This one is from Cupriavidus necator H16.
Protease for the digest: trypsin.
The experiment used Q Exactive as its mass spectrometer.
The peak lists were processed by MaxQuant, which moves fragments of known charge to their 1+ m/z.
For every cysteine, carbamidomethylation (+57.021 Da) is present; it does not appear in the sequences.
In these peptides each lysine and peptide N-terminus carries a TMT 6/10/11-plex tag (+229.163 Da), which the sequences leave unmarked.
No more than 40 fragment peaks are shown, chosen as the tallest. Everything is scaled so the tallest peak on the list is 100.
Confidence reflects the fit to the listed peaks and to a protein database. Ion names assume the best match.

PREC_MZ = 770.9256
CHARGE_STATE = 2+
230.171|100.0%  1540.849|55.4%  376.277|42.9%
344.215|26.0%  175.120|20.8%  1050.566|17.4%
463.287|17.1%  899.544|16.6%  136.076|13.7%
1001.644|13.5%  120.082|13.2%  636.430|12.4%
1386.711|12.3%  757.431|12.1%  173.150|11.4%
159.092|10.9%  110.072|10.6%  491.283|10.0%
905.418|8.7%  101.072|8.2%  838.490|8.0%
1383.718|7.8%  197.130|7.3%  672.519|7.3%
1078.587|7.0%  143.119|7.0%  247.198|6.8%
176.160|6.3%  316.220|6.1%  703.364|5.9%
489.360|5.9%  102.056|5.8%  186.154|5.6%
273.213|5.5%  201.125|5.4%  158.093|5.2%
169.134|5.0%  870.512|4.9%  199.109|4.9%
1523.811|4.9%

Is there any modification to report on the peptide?
No reportable modification.

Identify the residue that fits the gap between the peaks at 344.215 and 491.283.
For a gap of 147.068, the match is phenylalanine (F), with residue mass 147.068.

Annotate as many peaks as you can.
120.082 [imm(F)], 230.171 [whole tag], 316.220 [a_1], 344.215 [b_1], 376.277 [y_1], 463.287 [a_2], 489.360 [y_2], 491.283 [b_2], 636.430 [y_3], 703.364 [b_4], 838.490 [y_5], 905.418 [b_6], 1050.566 [y_7], 1540.849 [precursor]

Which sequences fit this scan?
- NFPDSDFIK (0.99)

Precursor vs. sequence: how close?
The theoretical m/z is 770.9242, which gives an error of +1.8 ppm.